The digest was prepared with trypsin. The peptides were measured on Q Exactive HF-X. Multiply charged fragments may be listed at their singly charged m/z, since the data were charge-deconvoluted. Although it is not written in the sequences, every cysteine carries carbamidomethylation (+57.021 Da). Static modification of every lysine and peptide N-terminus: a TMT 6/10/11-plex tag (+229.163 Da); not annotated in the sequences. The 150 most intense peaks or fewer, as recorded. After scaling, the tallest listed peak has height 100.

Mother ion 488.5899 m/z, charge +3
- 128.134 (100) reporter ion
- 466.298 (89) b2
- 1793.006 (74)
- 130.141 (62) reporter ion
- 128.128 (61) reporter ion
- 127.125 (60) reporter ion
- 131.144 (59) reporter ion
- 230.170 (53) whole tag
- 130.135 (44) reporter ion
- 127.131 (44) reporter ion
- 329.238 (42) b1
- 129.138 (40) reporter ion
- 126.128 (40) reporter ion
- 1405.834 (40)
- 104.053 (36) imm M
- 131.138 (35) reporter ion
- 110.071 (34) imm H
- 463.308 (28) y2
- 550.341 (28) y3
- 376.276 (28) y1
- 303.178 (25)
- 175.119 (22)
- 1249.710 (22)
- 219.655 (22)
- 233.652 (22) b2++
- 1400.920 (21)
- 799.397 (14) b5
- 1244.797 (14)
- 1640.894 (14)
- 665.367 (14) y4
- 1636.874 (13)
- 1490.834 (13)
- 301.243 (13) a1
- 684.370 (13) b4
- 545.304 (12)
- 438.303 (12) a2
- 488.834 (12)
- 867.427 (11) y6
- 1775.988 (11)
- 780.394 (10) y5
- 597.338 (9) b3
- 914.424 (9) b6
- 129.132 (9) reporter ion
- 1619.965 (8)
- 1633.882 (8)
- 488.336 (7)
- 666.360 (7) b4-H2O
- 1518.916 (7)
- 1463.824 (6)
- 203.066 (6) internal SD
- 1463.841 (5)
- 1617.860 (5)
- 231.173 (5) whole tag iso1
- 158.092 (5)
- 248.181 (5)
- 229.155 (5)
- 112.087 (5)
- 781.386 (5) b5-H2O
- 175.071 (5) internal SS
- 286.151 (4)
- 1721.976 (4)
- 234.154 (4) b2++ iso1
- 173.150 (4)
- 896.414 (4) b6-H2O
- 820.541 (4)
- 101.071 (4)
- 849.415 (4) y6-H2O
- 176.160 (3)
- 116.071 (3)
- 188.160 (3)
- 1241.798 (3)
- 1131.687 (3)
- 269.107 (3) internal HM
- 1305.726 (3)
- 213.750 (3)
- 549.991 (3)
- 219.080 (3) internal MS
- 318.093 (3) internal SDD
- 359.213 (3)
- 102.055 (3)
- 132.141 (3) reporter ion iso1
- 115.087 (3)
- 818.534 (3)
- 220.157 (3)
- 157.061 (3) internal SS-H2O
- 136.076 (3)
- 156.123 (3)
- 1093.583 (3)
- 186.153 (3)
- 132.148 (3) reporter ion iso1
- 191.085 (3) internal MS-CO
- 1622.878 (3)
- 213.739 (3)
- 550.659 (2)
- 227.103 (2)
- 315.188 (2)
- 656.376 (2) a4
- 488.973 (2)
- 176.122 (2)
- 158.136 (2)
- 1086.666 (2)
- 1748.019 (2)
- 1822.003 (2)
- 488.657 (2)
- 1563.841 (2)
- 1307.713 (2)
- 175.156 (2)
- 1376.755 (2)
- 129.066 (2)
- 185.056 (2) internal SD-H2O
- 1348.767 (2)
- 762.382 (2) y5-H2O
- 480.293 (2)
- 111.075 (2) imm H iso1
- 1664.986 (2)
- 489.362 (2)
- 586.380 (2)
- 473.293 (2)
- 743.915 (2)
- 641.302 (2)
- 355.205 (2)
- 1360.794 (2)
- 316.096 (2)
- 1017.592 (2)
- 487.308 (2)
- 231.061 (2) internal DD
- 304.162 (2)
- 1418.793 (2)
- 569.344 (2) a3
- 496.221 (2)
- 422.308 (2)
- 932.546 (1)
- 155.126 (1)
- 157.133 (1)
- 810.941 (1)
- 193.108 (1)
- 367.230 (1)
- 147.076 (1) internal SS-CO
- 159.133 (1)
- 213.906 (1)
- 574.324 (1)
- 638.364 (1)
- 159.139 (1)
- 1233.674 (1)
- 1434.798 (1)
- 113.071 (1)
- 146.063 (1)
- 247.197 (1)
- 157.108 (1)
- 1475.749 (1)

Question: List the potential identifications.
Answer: VHMSDDSSK
Probability: 0.99
Lower-ranked matches: none found

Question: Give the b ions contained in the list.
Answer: b1, b2, b3, b4, b5 and b6.

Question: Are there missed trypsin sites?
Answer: Count: 0.

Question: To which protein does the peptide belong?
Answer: Ras-associated and pleckstrin homology domains-containing protein 1 (RAPH1, Q70E73), residues 275 to 283.